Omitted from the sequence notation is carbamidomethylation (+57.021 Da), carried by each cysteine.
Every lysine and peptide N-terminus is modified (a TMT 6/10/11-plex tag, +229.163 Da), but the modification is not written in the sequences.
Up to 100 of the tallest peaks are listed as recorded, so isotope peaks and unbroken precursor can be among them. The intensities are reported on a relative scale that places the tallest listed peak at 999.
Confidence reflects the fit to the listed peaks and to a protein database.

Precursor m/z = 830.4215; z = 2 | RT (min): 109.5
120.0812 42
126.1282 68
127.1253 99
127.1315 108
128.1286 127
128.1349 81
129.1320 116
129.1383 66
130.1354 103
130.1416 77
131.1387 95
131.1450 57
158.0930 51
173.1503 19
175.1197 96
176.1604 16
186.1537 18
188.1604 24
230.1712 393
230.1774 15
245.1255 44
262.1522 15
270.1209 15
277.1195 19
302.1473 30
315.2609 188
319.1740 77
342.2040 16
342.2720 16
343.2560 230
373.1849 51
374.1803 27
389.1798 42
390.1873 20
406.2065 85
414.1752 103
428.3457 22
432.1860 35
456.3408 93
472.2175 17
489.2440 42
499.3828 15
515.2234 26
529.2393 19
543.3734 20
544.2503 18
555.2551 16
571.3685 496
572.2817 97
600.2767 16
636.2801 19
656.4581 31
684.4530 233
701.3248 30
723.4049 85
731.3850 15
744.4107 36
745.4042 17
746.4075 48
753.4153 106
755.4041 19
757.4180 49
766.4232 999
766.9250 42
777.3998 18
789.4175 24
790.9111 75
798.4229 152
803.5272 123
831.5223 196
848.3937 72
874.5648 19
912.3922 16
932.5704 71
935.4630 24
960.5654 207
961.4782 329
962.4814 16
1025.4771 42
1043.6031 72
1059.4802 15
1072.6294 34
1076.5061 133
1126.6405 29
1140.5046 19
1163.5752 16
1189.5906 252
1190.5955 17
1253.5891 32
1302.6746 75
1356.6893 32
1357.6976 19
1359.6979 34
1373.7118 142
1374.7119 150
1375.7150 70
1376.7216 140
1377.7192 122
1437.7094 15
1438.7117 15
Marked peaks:
y1 +R: 175.1197
y2 +S: 262.1522
y3 +G: 319.1740
y4 +S: 406.2065
b1 +I: 343.2560
b2 +L: 456.3408
b3 +D: 571.3685
b4 +L: 684.4530
b6 +FE: 960.5654
y1-17: 158.0930
y2-17: 245.1255
y3-17: 302.1473
y4-17: 389.1798
y5-64: 489.2440
y6-64: 636.2801
y8-64: 912.3922
y9-64: 1025.4771
y10-64: 1140.5046
y11-64: 1253.5891
b7-64: 1043.6031
a1: 315.2609
a2: 428.3457
a3: 543.3734
a4: 656.4581
a6: 932.5704
prec-64^2: 798.4229
int. LDL: 342.2040
immonium F: 120.0812
cleaved tag: 230.1712
reporter: 126.1282
reporter: 127.1253
reporter: 127.1315
reporter: 128.1286
reporter: 128.1349
reporter: 129.1320
reporter: 129.1383
reporter: 130.1354
reporter: 130.1416
reporter: 131.1387
reporter: 131.1450
Top hit: ILDLFEM(ox)M(ox)SGSR, confident
Mods: oxidation on M7 and oxidation on M8
Formula: C68[13C]4H119N16[15N]O23S2
Theoretical neutral mass: 1658.8211 Da
Bond coverage: 9 of 11
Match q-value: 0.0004
Species: Desulfitobacterium hafniense
Measured neutral mass: 1658.828 Da

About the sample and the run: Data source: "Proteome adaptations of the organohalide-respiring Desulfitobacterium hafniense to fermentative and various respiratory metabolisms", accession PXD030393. organism=Desulfitobacterium hafniense DCB-2. Peptides were generated by digestion with trypsin. Spectra were acquired by HCD fragmentation; the instrument was Orbitrap Fusion Lumos.